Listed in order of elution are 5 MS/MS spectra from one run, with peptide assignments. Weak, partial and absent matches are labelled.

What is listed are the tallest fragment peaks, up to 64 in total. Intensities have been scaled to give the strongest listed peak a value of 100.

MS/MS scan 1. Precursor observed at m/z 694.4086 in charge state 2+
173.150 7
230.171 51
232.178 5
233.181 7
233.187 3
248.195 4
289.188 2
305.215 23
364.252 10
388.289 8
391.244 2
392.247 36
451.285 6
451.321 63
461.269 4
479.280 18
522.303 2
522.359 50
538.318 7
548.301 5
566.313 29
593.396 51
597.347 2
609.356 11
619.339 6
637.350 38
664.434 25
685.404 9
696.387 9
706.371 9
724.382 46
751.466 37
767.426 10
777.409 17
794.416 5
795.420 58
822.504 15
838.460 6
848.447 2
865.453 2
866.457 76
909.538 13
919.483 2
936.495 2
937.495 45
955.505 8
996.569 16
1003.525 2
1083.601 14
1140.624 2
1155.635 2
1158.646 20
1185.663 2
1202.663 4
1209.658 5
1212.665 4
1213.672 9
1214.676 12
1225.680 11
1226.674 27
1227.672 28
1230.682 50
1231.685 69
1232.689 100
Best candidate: (tmtpro)-SSSASVGGK(tmtpro) [60%]; else (tmtpro)-SSSSAVGGK(tmtpro) [5%]; else something unlisted [35%]
The order of two neighbouring residues is in doubt.
Assignments under the best match: 451.321 y1 +K(tmtpro); 664.434 y4 +VGG; 751.466 y5 +S; 822.504 y6 +A; 909.538 y7 +S; 996.569 y8 +S; 392.247 b1 +(tmtpro)-S; 479.280 b2 +S; 566.313 b3 +S; 637.350 b4 +A; 724.382 b5 +S; 937.495 b8 +VGG; 461.269 b2-H2O; 548.301 b3-H2O; 619.339 b4-H2O; 706.371 b5-H2O; 919.483 b8-H2O; 364.252 a1; 451.285 a2; 538.318 a3; 609.356 a4; 696.387 a5; 685.404 p-H2O 2+; 305.215 intact tag

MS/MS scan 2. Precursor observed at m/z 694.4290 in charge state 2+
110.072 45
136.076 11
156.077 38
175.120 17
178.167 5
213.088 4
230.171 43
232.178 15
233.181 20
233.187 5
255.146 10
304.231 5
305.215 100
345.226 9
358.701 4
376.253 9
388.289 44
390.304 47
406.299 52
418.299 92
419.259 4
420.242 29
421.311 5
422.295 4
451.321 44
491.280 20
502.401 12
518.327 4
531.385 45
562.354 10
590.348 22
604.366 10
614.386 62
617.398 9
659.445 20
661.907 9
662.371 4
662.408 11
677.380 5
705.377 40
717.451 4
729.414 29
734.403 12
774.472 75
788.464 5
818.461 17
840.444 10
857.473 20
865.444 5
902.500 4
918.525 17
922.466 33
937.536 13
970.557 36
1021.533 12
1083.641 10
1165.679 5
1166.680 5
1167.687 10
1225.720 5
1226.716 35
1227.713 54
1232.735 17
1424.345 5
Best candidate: (tmtpro)-LLGEGYK(tmtpro) [40%]; else something unlisted [60%]
Assignments: 451.321 y1 +K(tmtpro); 614.386 y2 +Y; 857.473 y5 +GEG; 970.557 y6 +L; 418.299 b1 +(tmtpro)-L; 531.385 b2 +L; 717.451 b4 +GE; 774.472 b5 +G; 937.536 b6 +Y; 840.444 y5-NH3; 390.304 a1; 136.076 immonium Y; 305.215 intact tag

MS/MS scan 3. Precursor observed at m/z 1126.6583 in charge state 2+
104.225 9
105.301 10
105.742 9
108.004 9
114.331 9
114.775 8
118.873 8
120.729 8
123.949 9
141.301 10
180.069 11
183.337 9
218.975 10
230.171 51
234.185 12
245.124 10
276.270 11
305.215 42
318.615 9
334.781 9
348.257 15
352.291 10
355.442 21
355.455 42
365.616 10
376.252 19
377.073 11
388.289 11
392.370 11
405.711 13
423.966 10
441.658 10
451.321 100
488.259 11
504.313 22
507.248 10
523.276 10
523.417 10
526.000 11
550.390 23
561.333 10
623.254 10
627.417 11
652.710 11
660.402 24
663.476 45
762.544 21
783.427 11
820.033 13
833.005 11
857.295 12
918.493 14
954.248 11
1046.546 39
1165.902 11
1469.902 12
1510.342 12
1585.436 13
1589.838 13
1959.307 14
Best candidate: (tmtpro)-AQGVEEGATETLVLVK(tmtpro) [99%]
Assignments: 451.321 y1 +K(tmtpro); 550.390 y2 +V; 663.476 y3 +L; 762.544 y4 +V; 376.252 b1 +(tmtpro)-A; 504.313 b2 +Q; 561.333 b3 +G; 660.402 b4 +V; 918.493 b6 +EE; 1046.546 b8 +GA; 1589.838 b13; 348.257 a1; 305.215 intact tag

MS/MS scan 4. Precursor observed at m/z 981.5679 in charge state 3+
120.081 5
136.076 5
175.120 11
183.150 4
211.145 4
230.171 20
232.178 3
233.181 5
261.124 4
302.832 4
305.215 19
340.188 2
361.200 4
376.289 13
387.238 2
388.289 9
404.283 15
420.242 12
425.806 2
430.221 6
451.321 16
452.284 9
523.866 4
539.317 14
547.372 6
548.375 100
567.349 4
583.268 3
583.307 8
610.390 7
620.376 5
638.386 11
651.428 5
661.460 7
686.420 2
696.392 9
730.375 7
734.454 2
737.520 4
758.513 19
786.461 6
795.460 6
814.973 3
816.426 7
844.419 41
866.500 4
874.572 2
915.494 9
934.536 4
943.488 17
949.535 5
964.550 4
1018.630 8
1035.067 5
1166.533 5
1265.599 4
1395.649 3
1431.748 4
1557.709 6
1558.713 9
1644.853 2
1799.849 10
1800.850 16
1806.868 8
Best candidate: (tmtpro)-FSVPGFK(tmtpro)AEGPEVDVNLPK(tmtpro) [98%]
Assignments: 451.321 y1 +K(tmtpro); 548.375 y2 +P; 661.460 y3 +L; 874.572 y5 +VN; 452.284 b1 +(tmtpro)-F; 539.317 b2 +S; 638.386 b3 +V; 686.420 b7 2+; 786.461 b9 2+ +AE; 814.973 b10 2+ +G; 1035.067 b14 2+; 620.376 b3-H2O; 610.390 a3; 734.454 int PGFK(tmtpro); 934.536 int PGFK(tmtpro)AE; 120.081 immonium F; 305.215 intact tag
Probable co-eluting peptide: (tmtpro)-VYEVATFYTMYNR (2+), giving 175.120 y1; 567.349 b2; 583.268 y4; 696.392 b3; 795.460 b4; 866.500 b5; 1166.533 y9; 1265.599 y10; 1557.709 y12

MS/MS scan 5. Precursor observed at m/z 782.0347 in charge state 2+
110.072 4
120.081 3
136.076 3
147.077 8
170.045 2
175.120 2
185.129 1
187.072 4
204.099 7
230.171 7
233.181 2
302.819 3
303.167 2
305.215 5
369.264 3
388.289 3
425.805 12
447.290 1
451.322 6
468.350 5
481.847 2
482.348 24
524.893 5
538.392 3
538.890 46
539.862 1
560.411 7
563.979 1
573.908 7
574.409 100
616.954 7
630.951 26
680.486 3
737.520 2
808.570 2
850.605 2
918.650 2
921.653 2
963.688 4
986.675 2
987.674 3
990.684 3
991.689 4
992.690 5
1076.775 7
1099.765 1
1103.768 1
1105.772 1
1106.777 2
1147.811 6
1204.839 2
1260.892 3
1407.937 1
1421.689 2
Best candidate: (tmtpro)-K(tmtpro)LLLAIVGQ [95%]
Assignments: 147.077 y1 +Q; 204.099 y2 +G; 303.167 y3 +V; 737.520 b1 +(tmtpro)-K(tmtpro); 850.605 b2 +L; 963.688 b3 +L; 1076.775 b4 +L; 538.890 b4 2+; 1147.811 b5 +A; 574.409 b5 2+; 1260.892 b6 +I; 630.951 b6 2+; 680.486 b7 2+ +V; 187.072 y2-NH3; 185.129 int LA; 305.215 intact tag

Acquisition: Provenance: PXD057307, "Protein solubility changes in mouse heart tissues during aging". Organism(s): Mus musculus. The sample: material: heart tissue; fraction: 31. Enzyme used for proteolysis: trypsin. The instrument was Q Exactive HF, and the fragmentation method was HCD.